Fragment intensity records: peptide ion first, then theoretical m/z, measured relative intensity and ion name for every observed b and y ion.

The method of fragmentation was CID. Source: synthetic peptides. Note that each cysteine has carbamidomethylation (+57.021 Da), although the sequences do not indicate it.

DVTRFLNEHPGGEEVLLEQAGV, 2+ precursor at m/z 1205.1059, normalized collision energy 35
[472.251]=2.0 = b4; [616.330]=1.0 = y6; [619.320]=1.0 = b5; [726.847]=3.0 = b13++; [729.414]=2.0 = y7; [732.404]=4.0 = b6
[782.386]=1.0 = y15++; [791.368]=10.0 = b14++; [828.483]=2.0 = y8; [840.902]=17.0 = b15++; [846.447]=6.0 = b7; [897.444]=20.0 = b16++
[953.987]=22.0 = b17++; [957.525]=1.0 = y9; [969.484]=2.0 = y18++; [975.489]=24.0 = b8; [1018.508]=37.0 = b18++; [1047.534]=1.0 = y19++
[1082.537]=42.0 = b19++; [1098.058]=4.0 = y20++; [1112.548]=100.0 = b9; [1118.056]=43.0 = b20++; [1143.589]=2.0 = y11; [1146.566]=21.0 = b21++
[1147.592]=15.0 = y21++; [1266.623]=4.0 = b11; [1297.663]=37.0 = y13; [1323.644]=3.0 = b12; [1434.722]=7.0 = y14; [1452.687]=7.0 = b13
[1563.765]=2.0 = y15; [1581.729]=7.0 = b14; [1677.808]=4.0 = y16; [1680.798]=9.0 = b15; [1793.882]=8.0 = b16; [1906.966]=4.0 = b17

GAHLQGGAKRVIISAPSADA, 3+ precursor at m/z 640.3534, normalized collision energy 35
[205.082]=4.7 = y2; [460.204]=23.3 = y5; [594.852]=7.0 = b12++; [618.273]=2.3 = y7; [651.394]=14.0 = b13++; [694.910]=7.0 = b14++
[730.428]=100.0 = b15++; [731.357]=30.2 = y8; [770.926]=2.3 = y16++; [778.955]=4.7 = b16++; [822.471]=27.9 = b17++; [827.468]=4.7 = y17++
[857.989]=100.0 = b18++; [915.503]=32.6 = b19++

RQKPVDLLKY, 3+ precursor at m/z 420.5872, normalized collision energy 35
[182.081]=43.0 = y1; [207.135]=2.0 = b3++; [255.661]=6.0 = b4++; [268.676]=1.0 = y4++; [285.167]=8.0 = b2; [305.195]=21.0 = b5++
[310.176]=12.0 = y2; [326.189]=1.0 = y5++; [362.709]=27.0 = b6++; [413.262]=27.0 = b3; [475.793]=47.0 = b8++; [488.297]=1.0 = y8++
[510.315]=3.0 = b4; [536.344]=15.0 = y4; [539.840]=100.0 = b9++; [552.327]=3.0 = y9++; [609.383]=6.0 = b5; [651.371]=25.0 = y5
[724.410]=8.0 = b6; [750.440]=4.0 = y6; [837.494]=5.0 = b7; [847.492]=2.0 = y7; [950.578]=14.0 = b8

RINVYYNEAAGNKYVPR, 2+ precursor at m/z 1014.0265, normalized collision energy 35
[371.240]=5.6 = y3; [384.235]=4.2 = b3; [483.304]=6.9 = b4; [488.272]=2.8 = y9++; [526.762]=2.8 = b8++; [534.303]=12.5 = y4
[562.280]=6.9 = b9++; [626.309]=2.8 = b11++; [646.367]=12.5 = b5; [662.398]=11.1 = y5; [683.331]=1.4 = b12++; [691.347]=1.4 = y12++
[747.378]=4.2 = b13++; [772.878]=2.8 = y13++; [776.441]=6.9 = y6; [809.430]=12.5 = b6; [822.412]=1.4 = y14++; [828.910]=38.9 = b14++
[833.463]=19.4 = y7; [878.444]=13.9 = b15++; [879.434]=22.2 = y15++; [904.500]=18.1 = y8; [923.473]=19.4 = b7; [926.971]=4.2 = b16++
[935.976]=20.8 = y16++; [975.537]=100.0 = y9; [1052.516]=61.1 = b8; [1104.580]=13.9 = y10; [1123.553]=20.8 = b9; [1194.590]=23.6 = b10
[1218.623]=18.1 = y11; [1251.612]=12.5 = b11; [1365.655]=25.0 = b12; [1381.686]=18.1 = y12; [1493.750]=11.1 = b13; [1544.749]=19.4 = y13
[1643.818]=8.3 = y14; [1656.813]=5.6 = b14; [1755.881]=20.8 = b15; [1757.861]=26.4 = y15; [1852.934]=5.6 = b16; [1870.945]=13.9 = y16

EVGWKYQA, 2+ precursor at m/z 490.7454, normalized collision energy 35
[218.114]=8.0 = y2; [229.118]=11.4 = b2; [286.140]=2.3 = b3; [348.179]=2.3 = y5++; [376.690]=25.0 = y6++; [381.177]=14.8 = y3
[382.192]=8.0 = b6++; [426.224]=30.7 = y7++; [446.222]=21.6 = b7++; [472.219]=4.5 = b4; [509.272]=100.0 = y4; [695.351]=4.5 = y5
[752.373]=42.0 = y6; [763.377]=4.5 = b6; [891.436]=1.1 = b7